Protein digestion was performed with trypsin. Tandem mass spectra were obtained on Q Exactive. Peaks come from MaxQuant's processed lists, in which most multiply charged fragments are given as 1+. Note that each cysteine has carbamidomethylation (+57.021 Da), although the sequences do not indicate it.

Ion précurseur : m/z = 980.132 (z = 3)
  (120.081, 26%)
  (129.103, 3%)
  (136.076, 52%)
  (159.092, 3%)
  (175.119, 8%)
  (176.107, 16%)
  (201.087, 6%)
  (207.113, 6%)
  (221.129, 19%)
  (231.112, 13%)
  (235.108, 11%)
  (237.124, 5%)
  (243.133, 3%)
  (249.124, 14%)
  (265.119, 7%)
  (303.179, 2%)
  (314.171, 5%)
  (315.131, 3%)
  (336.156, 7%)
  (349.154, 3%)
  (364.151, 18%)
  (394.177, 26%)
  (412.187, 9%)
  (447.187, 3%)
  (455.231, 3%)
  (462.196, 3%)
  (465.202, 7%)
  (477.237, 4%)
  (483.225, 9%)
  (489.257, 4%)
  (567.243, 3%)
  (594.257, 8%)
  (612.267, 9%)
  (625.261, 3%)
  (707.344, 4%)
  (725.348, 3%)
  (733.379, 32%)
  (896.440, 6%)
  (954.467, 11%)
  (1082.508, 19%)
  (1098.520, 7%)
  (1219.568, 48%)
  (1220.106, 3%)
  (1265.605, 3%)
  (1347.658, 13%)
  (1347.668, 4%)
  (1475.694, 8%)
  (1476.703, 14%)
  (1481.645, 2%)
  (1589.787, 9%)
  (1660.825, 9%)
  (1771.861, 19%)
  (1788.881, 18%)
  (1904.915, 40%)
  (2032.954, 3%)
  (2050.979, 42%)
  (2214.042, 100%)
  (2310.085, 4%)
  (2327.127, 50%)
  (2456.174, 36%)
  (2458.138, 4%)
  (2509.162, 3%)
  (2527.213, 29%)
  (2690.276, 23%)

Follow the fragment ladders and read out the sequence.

The precursor's neutral mass is 2937.374 Da, given m/z 980.132 and charge 3+.

y ladder (C-terminus first), start = water + proton (19.018):
y1 175.119: +156.101 = R
y2 303.179: +128.060 = Q
y3 489.257: +186.078 = W
y5 733.379: +244.122 = maybe F + P, or L/I + M; order not shown
y6 896.440: +163.061 = Y
y(n) 1082.508: +186.068 = maybe W, or A + D, or E + G; order not shown
y(n) 1219.568: +137.060 = H
y(n) 1347.658: +128.090 = K
y(n) 1476.703: +129.045 = E
y(n) 1589.787: +113.084 = L/I
y(n) 1660.825: +71.038 = A
y(n) 1788.881: +128.056 = Q
y(n) 2050.979: +262.098 = maybe D + F, or M + M; order not shown
y(n) 2214.042: +163.063 = Y
y(n) 2327.127: +113.085 = L/I
y(n) 2456.174: +129.047 = E
y(n) 2527.213: +71.039 = A
y(n) 2690.276: +163.063 = Y
Last y ion to MH+: 248.11 = maybe F + T; order not shown

b ions: N-terminus first, starting mass one proton (1.007):
b2 249.124: +248.117 = maybe F + T; order not shown
b3 412.187: +163.063 = Y
b4 483.225: +71.038 = A
b5 612.267: +129.042 = E
b6 725.348: +113.081 = L/I

The steps fix (248.117 Da)YAELY(262.098 Da)QALEKH(186.068 Da)Y(244.122 Da)WQR, where a mass stands for residues that they leave open. Each L may be isoleucine.

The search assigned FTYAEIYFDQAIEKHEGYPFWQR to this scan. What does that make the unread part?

The gap of 248.117 is FT, calculated 248.116.
The gap of 262.098 is FD, calculated 262.095.
The gap of 186.068 is EG, calculated 186.064.
The gap of 244.122 is PF, calculated 244.121.
Its calculated mass is 2937.376 Da, and the precursor gives 2937.374.

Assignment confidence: high, 99%
Peaks accounted for:
F immonium: 120.08
Y immonium: 136.08
W immonium: 159.09
y1: 175.12
int AE: 201.09
int YA-CO: 207.11
a2: 221.13
b2-H2O: 231.11
int YA: 235.11
int TY-CO: 237.12
int EI: 243.13
b2: 249.12
int TY: 265.12
y2: 303.18
int AEI: 314.17
int DQA: 315.13
int TYA: 336.16
int YAE: 364.15
b3-H2O: 394.18
b3: 412.19
int EGYP: 447.19
a4: 455.23
int FDQA: 462.20
int TYAE: 465.20
y7(2+): 477.24
b4: 483.23
y3: 489.26
b5-H2O: 594.26
b5: 612.27
b6-H2O: 707.34
b6: 725.35
y5: 733.38
y6: 896.44
y8: 1082.51
y17-H2O(2+): 1098.52
y9: 1219.57
y10: 1347.66
y11: 1476.70
y12: 1589.79
y13: 1660.83
y14-NH3: 1771.86
y14: 1788.88
y16-H2O: 2032.95
y16: 2050.98
y17: 2214.04
y18-NH3: 2310.09
y18: 2327.13
y19: 2456.17
y20: 2527.21
y21: 2690.28